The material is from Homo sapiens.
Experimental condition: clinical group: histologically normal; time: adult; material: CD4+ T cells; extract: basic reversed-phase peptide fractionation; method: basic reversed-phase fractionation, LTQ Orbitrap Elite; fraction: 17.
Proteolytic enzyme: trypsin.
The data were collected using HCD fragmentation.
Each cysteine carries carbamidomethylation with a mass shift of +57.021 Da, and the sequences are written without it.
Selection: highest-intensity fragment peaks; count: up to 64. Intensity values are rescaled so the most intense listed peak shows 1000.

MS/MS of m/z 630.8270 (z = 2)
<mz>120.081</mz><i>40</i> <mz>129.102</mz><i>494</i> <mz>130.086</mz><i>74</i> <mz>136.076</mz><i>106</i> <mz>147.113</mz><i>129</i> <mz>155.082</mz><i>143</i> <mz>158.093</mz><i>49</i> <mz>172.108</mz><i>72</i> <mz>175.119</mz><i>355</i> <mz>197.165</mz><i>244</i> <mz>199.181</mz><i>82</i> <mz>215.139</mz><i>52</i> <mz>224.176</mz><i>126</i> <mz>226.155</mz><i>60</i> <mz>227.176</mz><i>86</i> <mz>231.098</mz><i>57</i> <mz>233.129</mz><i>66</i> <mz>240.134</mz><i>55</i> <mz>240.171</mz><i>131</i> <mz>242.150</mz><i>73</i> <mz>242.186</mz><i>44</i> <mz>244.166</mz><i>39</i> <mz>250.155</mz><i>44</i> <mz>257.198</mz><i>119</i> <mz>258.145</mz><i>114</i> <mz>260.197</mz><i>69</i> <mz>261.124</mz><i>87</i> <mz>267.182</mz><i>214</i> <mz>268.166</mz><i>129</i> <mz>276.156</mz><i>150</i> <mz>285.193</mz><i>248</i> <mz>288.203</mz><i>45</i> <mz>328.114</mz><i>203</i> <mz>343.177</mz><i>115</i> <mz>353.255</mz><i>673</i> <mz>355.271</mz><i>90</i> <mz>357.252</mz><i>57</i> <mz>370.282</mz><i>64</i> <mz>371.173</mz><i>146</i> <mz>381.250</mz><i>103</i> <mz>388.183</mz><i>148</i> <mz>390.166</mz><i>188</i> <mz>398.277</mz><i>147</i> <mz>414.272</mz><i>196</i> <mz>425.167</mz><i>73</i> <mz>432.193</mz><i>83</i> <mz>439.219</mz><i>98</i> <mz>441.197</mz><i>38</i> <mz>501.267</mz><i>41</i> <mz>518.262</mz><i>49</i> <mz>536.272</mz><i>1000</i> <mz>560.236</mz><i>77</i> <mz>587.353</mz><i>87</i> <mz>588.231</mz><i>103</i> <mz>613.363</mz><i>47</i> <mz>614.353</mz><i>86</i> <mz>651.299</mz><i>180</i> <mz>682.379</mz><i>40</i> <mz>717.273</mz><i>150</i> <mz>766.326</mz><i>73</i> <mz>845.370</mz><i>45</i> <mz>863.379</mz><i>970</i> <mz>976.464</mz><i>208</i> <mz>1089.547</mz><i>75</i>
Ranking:
  [+43.0058]-KLLPDDPYEK, 99%
Modifications: carbamylation on the N-terminus
Mass error: -0.3 ppm
Cleavages seen: 9 of 9
Protein match: Glutathione S-transferase omega-1 (GSTO1, P78417)
Taxon: Homo sapiens
Order taken from the database: none
Peaks accounted for: 147.113 y1 | 276.156 y2 | 439.219 y3 | 536.272 y4 | 651.299 y5 | 766.326 y6 | 863.379 y7 | 432.193 y7 2+ | 976.464 y8 | 1089.547 y9 | 172.108 b1 | 285.193 b2 | 398.277 b3 | 129.102 y1-H2O | 130.086 y1-NH3 | 258.145 y2-H2O | 518.262 y4-H2O | 845.370 y7-H2O | 267.182 b2-H2O | 268.166 b2-NH3 | 381.250 b3-NH3 | 257.198 a2 | 370.282 a3 | 199.181 internal LL-CO | 227.176 internal LL | 233.129 internal PY-CO | 261.124 internal PY | 328.114 internal PDD | 390.166 internal PYE | 425.167 internal PDDP | 441.197 internal LPDD | 588.231 internal PDDPY | 717.273 internal PDDPYE | 136.076 immonium Y